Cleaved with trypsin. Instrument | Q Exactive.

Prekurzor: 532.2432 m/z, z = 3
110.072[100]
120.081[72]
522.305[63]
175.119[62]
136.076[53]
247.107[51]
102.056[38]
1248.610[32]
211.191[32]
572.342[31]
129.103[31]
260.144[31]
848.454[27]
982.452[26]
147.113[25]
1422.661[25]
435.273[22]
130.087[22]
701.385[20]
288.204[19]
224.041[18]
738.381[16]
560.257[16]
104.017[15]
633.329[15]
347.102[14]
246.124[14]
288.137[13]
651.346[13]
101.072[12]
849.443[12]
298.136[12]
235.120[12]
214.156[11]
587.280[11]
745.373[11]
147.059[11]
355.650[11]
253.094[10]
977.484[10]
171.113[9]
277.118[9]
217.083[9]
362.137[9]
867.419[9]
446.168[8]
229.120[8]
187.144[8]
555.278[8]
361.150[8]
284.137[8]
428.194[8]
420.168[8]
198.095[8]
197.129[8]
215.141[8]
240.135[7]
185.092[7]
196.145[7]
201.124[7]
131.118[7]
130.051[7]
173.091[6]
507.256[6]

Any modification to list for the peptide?
Yes - deamidation on Q7.

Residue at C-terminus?
Residue: arginine (R).

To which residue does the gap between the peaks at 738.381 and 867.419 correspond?
The two peaks differ by 129.038; this matches glutamine (Q) with deamidation, residue mass 129.043.

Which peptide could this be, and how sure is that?
QYSPHDQ[Deamidated]SESFLR
Estimated confidence: 0.99
Other candidates: n/a

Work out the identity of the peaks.
175.119 y1+; 288.204 y2+; 435.273 y3+; 522.305 y4+; 651.346 y5+; 738.381 y6+; 867.419 y7+; 982.452 y8+; 560.257 y9++; 633.329 y5-H2O+; 361.150 b3-H2O+; 362.137 b3-NH3+; 298.136 b5-H2O++; 355.650 b6-H2O++; 420.168 b7-H2O++; 101.072 a1+; 185.092 SP internal; 217.083 Q[Deamidated]S internal; 235.120 PH internal; 253.094 HD internal; 102.056 E immonium; 110.072 H immonium; 120.081 F immonium; 136.076 Y immonium

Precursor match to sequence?
m/z (calc) = 532.2426; error = +1.1 ppm.